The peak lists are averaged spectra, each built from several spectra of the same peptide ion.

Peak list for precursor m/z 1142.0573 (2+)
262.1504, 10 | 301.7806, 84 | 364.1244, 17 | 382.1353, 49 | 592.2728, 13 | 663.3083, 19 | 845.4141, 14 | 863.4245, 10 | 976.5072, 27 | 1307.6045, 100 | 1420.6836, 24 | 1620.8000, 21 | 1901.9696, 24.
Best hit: EDHPLASLLPC(+57.02)DNVFAIESR, 90%
Elemental formula: C99H155N27O33S
Intensity explained: 80%
Backbone bonds with an ion: 6 of 19
From protein: Bifunctional aspartokinase/homoserine dehydrogenase 2 (metL, P00562)
Location: 757-776
Organism: Escherichia coli
Marked peaks: 262.1504 -> y2 | 1307.6045 -> y11 | 1420.6836 -> y12 | 1620.8000 -> y14 | 1901.9696 -> y17 | 382.1353 -> b3 | 592.2728 -> b5 | 663.3083 -> b6 | 863.4245 -> b8 | 976.5072 -> b9 | 364.1244 -> b3-H2O | 845.4141 -> b8-H2O

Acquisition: The sample was sourced from Escherichia coli. How were the ions fragmented? By HCD.